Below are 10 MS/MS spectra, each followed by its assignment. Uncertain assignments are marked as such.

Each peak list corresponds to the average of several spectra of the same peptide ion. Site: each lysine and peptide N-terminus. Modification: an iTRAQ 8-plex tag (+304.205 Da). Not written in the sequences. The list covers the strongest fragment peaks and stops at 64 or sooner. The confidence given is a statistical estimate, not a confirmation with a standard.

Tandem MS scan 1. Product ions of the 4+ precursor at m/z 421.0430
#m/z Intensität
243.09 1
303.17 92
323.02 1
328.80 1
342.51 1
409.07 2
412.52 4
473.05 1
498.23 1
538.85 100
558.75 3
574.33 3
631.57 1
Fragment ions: 303.17 [y3(2+)], 538.85 [b4(2+)]
Sequence: KLIIPGK (confidence 0.85); alternatively none of these (confidence 0.15)

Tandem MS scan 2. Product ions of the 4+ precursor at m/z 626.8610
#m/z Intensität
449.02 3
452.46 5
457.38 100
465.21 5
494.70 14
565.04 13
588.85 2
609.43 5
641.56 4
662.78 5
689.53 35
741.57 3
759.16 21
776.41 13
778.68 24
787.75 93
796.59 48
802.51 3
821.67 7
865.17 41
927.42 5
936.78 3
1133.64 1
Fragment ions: 494.70 [b7(2+)], 662.78 [y15(3+)], 689.53 [b10(2+)], 759.16 [y10(2+)], 776.41 [y4], 778.68 [y11-18(2+)], 787.75 [y11(2+)], 796.59 [b12(2+)], 865.17 [b13(2+)]
Sequence: TLDPSLGEFILTHPDIK (confidence 0.90)

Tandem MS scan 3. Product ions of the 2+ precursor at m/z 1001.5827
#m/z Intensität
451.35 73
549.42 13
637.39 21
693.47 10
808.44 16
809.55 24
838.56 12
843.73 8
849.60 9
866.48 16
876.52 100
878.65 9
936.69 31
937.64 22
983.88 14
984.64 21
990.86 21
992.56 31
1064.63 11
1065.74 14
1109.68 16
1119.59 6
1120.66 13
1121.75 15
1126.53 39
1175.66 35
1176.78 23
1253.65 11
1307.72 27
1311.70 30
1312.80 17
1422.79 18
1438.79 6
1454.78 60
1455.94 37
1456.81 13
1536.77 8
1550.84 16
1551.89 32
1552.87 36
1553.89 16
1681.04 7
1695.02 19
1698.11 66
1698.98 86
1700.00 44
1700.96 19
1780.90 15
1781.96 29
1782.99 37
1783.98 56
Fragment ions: 451.35 [y1], 809.55 [y4], 992.56 [precursor-18(2+)], 1119.59 [y7-18], 1120.66 [y7-17], 1175.66 [b9-18], 1176.78 [b9-18 isotope], 1307.72 [b10], 1454.78 [b11], 1455.94 [b11 isotope], 1551.89 [b12], 1552.87 [b12 isotope]
Sequence: AAAAYLQSINFPK (confidence 0.65); alternatively EKENAELEK (confidence 0.15); alternatively none of these (confidence 0.20)
Another sequence also explains some of the peaks.

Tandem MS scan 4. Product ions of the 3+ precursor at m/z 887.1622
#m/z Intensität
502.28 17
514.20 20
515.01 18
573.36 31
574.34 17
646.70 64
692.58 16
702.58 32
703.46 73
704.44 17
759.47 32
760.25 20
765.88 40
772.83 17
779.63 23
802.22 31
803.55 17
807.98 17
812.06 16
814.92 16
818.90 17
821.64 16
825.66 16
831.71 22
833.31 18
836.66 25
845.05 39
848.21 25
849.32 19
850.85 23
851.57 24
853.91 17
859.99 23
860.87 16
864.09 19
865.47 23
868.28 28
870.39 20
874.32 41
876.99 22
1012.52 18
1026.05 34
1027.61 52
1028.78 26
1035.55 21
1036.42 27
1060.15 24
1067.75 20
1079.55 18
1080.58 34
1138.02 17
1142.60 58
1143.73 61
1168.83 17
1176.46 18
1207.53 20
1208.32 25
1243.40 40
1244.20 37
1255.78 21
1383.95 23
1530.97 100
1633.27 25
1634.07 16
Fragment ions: 502.28 [y4], 573.36 [y5], 703.46 [b4], 704.44 [b4 isotope], 759.47 [b11(2+)], 807.98 [b12-18(2+)], 821.64 [y14-18(2+)], 874.32 [y15(2+)], 1027.61 [y9], 1028.78 [y9 isotope], 1035.55 [y18(2+)], 1079.55 [b17(2+)], 1142.60 [y10], 1143.73 [b18(2+)], 1243.40 [b20(2+)], 1255.78 [y11]
Sequence: TAILPLSQYLLDPQTQAQQAR (confidence 0.90)

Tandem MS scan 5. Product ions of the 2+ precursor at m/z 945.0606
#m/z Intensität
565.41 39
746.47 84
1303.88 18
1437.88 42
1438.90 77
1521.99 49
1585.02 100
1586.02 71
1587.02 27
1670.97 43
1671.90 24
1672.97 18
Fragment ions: 565.41 [b2], 746.47 [y4-17], 1437.88 [y10], 1438.90 [b10]
Sequence: M(+15.99)IHPIVDQLAK (confidence 0.90)

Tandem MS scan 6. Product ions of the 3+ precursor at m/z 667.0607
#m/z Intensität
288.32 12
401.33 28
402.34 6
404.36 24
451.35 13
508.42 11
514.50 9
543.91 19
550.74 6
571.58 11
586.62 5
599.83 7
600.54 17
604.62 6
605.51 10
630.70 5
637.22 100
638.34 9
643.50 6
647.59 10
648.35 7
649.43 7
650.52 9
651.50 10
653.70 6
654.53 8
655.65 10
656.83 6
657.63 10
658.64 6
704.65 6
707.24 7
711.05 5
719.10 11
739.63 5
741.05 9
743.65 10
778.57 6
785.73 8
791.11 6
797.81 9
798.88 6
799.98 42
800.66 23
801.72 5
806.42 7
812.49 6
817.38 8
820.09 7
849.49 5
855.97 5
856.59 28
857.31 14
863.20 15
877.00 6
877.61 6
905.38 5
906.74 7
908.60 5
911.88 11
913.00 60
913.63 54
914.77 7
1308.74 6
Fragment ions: 288.32 [y2], 401.33 [y3], 402.34 [y3 isotope], 404.36 [b1], 508.42 [b7(2+)], 514.50 [y4], 543.91 [b8(2+)], 571.58 [y5], 600.54 [b9(2+)], 657.63 [b10(2+)], 741.05 [y14-18(2+)], 743.65 [b12(2+)], 791.11 [b13-18(2+)], 799.98 [b13(2+)], 856.59 [b14(2+)], 913.00 [b15(2+)], 913.63 [y8], 914.77 [y8 isotope]
Sequence: VPQVGMVAINDGILLR (confidence 0.99)

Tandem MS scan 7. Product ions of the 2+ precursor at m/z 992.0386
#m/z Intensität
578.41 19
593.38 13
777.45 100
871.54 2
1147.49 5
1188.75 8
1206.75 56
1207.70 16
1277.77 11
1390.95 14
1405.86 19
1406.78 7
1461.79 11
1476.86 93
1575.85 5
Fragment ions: 578.41 [b3], 593.38 [y5], 777.45 [y7], 1188.75 [y11-17 or b9-18], 1206.75 [b9], 1207.70 [b9 isotope], 1277.77 [b10], 1390.95 [b11], 1405.86 [y13], 1406.78 [y13 isotope], 1461.79 [b12], 1476.86 [y14]
Sequence: SDAISEALDALAIFSR (confidence 0.90)

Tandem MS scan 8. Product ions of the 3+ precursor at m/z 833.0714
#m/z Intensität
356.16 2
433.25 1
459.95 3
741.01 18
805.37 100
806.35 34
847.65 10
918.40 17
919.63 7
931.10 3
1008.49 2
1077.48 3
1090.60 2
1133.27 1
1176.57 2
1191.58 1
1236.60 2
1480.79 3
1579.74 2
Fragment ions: 433.25 [y3], 459.95 [y8(2+)], 741.01 [b11(2+)], 805.37 [y7], 806.35 [y7 isotope], 918.40 [y8], 931.10 [b15(2+)], 1008.49 [b7], 1236.60 [b9], 1480.79 [b11], 1579.74 [b12]
Sequence: VNSSDNSVEEDVIPAGFEER (confidence 0.90)

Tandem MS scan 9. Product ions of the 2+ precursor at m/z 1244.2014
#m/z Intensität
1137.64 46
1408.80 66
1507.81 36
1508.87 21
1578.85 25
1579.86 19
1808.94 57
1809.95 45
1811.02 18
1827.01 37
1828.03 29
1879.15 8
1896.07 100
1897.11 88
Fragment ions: 1137.64 [b8], 1408.80 [b11], 1507.81 [b12], 1508.87 [b12 isotope], 1578.85 [b13], 1579.86 [b13 isotope], 1808.94 [b15-18], 1809.95 [b15-18 isotope], 1827.01 [b15], 1828.03 [b15 isotope], 1879.15 [y15-17], 1896.07 [y15], 1897.11 [y15 isotope]
Sequence: TSVPDVYAVGDVATFPLK (confidence 0.90)

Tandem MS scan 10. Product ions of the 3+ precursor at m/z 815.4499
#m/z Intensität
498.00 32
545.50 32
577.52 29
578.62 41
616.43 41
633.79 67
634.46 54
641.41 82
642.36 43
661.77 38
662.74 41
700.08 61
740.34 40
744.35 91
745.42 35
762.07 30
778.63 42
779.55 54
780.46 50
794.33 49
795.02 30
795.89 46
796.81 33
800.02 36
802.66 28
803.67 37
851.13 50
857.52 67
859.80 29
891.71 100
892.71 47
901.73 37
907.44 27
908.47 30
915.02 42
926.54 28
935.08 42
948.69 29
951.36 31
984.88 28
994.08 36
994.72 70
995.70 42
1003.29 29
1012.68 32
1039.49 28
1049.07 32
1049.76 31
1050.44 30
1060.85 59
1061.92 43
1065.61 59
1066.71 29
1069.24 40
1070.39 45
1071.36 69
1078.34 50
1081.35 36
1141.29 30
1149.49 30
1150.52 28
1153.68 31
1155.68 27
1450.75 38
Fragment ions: 498.00 [y9(2+)], 545.50 [y5], 577.52 [b3 or b7(2+)], 616.43 [y6], 740.34 [b4], 744.35 [y7], 745.42 [y7 isotope], 794.33 [b11(2+)], 851.13 [b12(2+)], 857.52 [y8], 915.02 [b13(2+)], 926.54 [b5], 994.08 [b15(2+)], 1039.49 [b6], 1065.61 [y10], 1066.71 [y10 isotope], 1153.68 [b7], 1450.75 [b10]
Sequence: SNAYWLNLLAHLQASSVPR (confidence 0.99)

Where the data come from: The analysed material came from Arabidopsis thaliana. Frag. method: CID. Low-resolution MS/MS; allow 0.5 m/z on fragment masses.